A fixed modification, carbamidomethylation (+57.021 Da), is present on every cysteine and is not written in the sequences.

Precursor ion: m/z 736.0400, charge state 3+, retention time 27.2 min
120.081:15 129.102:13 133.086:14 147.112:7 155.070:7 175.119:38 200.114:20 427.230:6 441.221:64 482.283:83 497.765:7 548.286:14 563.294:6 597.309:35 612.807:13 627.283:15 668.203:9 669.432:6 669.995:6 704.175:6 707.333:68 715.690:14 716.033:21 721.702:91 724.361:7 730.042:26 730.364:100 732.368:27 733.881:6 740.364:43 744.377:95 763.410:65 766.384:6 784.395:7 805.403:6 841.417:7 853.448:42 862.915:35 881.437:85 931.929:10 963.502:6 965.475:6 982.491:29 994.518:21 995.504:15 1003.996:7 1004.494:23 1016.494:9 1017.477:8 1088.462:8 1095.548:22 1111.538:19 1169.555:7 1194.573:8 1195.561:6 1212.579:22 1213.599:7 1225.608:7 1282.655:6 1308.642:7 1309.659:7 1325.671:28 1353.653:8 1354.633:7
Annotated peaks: imm. F at 120.081, y1 at 175.119, b1 at 200.114, b7^2 at 427.230, y7^2 at 441.221, y4 at 482.283, y8^2 at 497.765, y9^2 at 548.286, y5 at 597.309, y10^2 at 612.807, b5 at 627.283, precursor-18^3 at 730.042, precursor-17^3 at 730.364, y12^2 at 733.881, b6 at 740.364, y6 at 744.377, b13^2 at 805.403, b7 at 853.448, b14^2 at 862.915, y7 at 881.437, b8-17 at 965.475, b8 at 982.491, y8 at 994.518, y17^2 at 1003.996, b17^2 at 1016.494, b9 at 1111.538, b10-18 at 1194.573, b10-17 at 1195.561, b10 at 1212.579, b11-17 at 1308.642, b11 at 1325.671, y11 at 1353.653
Best hit: (+43.01)-RPENSLLEETLHFDHAVR [99%]
Modifications: carbamylation on the N-terminus | Formula: C95H148N30O31 | Monoisotopic mass: 2205.0927 Da | Bonds covered: 12 of 17 | Taxon: Homo sapiens | Precursor neutral mass: 2205.098 Da

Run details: Source species: Homo sapiens. Sample conditions: run type: fraction series; strain: HEK293; material: cells; fraction: 10. Proteolysis: trypsin. MS/MS fragmentation: HCD.